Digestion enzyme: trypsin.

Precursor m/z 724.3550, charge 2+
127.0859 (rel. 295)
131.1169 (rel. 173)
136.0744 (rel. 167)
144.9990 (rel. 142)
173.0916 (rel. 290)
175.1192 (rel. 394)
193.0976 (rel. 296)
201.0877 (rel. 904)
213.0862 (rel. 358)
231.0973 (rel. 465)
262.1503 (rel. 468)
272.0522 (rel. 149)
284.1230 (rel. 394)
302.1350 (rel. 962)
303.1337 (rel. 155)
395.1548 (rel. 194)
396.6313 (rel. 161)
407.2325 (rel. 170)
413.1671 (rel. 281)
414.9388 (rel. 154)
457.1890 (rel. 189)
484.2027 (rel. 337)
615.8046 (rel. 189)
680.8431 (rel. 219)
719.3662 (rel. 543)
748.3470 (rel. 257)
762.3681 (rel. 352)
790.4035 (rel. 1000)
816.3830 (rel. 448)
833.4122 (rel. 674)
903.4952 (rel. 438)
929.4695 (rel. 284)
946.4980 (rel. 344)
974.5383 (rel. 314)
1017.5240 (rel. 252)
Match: AETEAIAAEK[Carbamyl]ESR
Probability correct: 85%
Modified residues: carbamylation on K10 | Precursor error: +0.3 ppm | Matched intensity: 60% | Bond coverage: 8 of 12 | Measured neutral mass: 1446.695 Da | Order taken from the database: A1-E2, A8-E11
Peaks accounted for:
  175.1192 y1
  262.1503 y2
  762.3681 y6
  833.4122 y7
  946.4980 y8
  1017.5240 y9
  201.0877 b2
  302.1350 b3
  816.3830 y7-NH3
  929.4695 y8-NH3
  615.8046 y11-NH3²⁺
  284.1230 b3-H2O
  413.1671 b4-H2O
  484.2027 b5-H2O
  173.0916 a2
  213.0862 ET-H2O internal
  231.0973 ET internal